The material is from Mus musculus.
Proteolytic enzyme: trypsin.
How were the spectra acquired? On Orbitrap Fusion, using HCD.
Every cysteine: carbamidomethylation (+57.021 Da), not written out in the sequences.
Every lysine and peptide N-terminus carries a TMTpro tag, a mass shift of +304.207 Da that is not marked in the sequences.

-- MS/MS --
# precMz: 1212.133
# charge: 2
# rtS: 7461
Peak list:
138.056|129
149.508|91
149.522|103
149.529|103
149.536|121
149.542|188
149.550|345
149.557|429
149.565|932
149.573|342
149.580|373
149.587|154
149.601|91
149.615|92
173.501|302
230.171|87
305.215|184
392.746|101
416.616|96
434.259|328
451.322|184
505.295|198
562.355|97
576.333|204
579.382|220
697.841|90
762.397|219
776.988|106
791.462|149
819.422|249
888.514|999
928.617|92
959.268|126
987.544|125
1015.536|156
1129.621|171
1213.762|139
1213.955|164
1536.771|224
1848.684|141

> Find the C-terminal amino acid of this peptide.
K, lysine.

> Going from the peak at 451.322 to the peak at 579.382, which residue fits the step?
That is a gap of 128.060, so it matches glutamine (Q) (residue mass 128.059).

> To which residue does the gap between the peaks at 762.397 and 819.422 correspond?
Gap of 57.025 observed, consistent with residue mass 57.021 for glycine (G).

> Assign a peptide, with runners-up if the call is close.
#1 EAAGEGPVLYEDPPDQK, 0.99

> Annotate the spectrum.
ion	m/z
tag ion	305.22
b1	434.26
y1	451.32
b2	505.30
y2-NH3	562.36
b3	576.33
y2	579.38
b5	762.40
y4	791.46
b6	819.42
y5	888.51
a8	987.54
b8	1015.54